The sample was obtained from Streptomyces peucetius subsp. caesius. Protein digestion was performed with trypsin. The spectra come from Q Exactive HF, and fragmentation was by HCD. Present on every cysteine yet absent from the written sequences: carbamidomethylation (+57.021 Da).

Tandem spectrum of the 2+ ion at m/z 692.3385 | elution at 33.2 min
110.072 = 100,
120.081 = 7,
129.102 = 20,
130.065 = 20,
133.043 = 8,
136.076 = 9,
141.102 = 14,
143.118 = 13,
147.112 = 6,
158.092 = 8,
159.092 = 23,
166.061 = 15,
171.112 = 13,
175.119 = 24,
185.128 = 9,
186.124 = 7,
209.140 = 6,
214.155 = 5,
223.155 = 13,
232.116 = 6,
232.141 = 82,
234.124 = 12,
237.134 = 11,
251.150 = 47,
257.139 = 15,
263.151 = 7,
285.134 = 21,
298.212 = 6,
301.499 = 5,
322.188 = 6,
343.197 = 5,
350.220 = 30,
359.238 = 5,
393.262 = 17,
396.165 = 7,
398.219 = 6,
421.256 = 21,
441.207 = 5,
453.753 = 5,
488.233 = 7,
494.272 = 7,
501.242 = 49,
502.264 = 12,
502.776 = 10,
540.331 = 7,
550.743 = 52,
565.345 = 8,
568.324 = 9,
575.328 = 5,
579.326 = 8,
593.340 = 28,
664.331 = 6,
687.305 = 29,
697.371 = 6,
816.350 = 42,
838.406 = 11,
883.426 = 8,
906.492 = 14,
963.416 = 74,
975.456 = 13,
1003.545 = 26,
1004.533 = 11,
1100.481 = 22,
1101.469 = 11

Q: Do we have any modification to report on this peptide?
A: None.

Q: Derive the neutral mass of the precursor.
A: Take the m/z, subtract 1.00728, multiply what remains by 2, and you get 1382.662 Da.

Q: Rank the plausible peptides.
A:
1. VAIHFEGEPGDGR (confidence 0.99)

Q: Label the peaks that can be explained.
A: 110.072 imm. H, 232.141 y(2), 963.416 y(9), 550.743 y(10)²⁺, 501.242 y(5), 251.150 internal IH, 816.350 y(8), 687.305 y(7), 175.119 y(1), 1100.481 y(10), 285.134 internal HF, 421.256 b(4), 393.262 a(4), 257.139 internal HF-CO, 171.112 b(2), 223.155 internal IH-CO, 143.118 a(2), 568.324 b(5), 185.128 internal AI, 158.092 y(1)-NH3, 883.426 b(8), 540.331 a(5), 120.081 imm. F, 398.219 internal IHF, 697.371 b(6), 322.188 internal AIH

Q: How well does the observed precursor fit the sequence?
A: +3.3 ppm, based on a calculated m/z of 692.3362.

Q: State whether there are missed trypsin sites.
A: No site was missed.

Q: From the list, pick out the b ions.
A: b2, b4, b5, b6 and b8.

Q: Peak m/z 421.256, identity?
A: The peak at m/z 421.256 is the ion b(4), which here means the first 4 residues (VAIH), charge 1+.